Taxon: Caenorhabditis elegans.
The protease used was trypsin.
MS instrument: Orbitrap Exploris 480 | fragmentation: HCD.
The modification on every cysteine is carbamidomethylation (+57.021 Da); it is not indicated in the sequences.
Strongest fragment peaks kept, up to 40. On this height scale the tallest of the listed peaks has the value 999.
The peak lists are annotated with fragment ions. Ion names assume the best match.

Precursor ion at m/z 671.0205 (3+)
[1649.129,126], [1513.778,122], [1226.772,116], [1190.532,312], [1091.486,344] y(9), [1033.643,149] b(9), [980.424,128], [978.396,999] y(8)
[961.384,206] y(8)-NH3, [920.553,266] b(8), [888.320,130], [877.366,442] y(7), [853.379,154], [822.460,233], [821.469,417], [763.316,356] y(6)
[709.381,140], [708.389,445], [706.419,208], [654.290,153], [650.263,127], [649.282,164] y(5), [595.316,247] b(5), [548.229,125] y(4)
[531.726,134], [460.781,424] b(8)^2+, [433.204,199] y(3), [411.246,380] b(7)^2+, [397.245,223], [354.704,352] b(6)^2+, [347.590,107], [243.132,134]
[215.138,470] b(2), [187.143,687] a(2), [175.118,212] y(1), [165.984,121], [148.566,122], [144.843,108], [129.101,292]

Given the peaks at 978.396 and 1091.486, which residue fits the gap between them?
A residue mass of 113.084, that of leucine or isoleucine (L/I), matches the observed gap of 113.090.

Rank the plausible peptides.
TLKDHLIVITNNTDEER
Probability: 99%